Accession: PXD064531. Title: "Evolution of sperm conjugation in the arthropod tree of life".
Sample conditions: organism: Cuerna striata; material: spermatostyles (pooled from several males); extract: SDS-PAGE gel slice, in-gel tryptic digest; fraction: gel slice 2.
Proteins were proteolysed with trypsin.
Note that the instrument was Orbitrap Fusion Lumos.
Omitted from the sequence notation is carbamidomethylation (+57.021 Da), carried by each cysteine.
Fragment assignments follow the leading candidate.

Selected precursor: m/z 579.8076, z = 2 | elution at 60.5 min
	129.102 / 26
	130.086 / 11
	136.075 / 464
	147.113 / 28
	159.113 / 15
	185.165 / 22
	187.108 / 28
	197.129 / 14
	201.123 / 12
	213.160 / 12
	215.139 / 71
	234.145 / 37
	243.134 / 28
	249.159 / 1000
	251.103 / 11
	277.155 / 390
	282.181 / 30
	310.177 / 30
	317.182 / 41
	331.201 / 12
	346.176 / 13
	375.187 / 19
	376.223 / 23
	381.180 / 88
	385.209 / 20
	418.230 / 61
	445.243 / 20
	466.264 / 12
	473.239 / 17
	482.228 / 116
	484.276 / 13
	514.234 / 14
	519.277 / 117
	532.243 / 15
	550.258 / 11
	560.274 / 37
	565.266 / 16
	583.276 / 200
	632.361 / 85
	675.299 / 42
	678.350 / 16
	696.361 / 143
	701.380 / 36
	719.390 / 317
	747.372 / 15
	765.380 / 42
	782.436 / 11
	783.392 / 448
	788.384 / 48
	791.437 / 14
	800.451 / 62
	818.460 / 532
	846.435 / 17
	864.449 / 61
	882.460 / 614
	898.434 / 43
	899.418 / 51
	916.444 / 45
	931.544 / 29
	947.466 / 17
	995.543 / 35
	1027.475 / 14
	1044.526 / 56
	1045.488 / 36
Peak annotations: y1 +K (147.113), y2 +S (234.145), y3 +M(+15.99) (381.180), y4 +T (482.228), y5 +T (583.276), y6 +L (696.361), y7 +S (783.392), y8 +V (882.460), y9 +I (995.543), b2 +YI (277.155), b3 +V (376.223), y1-H2O (129.102), y1-NH3 (130.086), y3-CH4SO (317.182), y4-CH4SO (418.230), y5-CH4SO (519.277), y5-H2O (565.266), y6-CH4SO (632.361), y6-H2O (678.350), y7-CH4SO (719.390), y7-H2O (765.380), y8-CH4SO (818.460), y8-H2O (864.449), y9-CH4SO (931.544), b4-H2O (445.243), a2 (249.159), int VS-CO (159.113), int IV-CO (185.165), int VS (187.108), int LT-H2O (197.129), int SL (201.123), int IV (213.160), int LT (215.139), imm. Y (136.075)
Candidate: YIVSLTTM(+15.99)SK, probability 99%
PTMs: oxidation on M8; Error: +0.4 ppm; Intensity explained: 87%; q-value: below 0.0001; Observed mass: 1157.601 Da; Residues the ladder does not order: none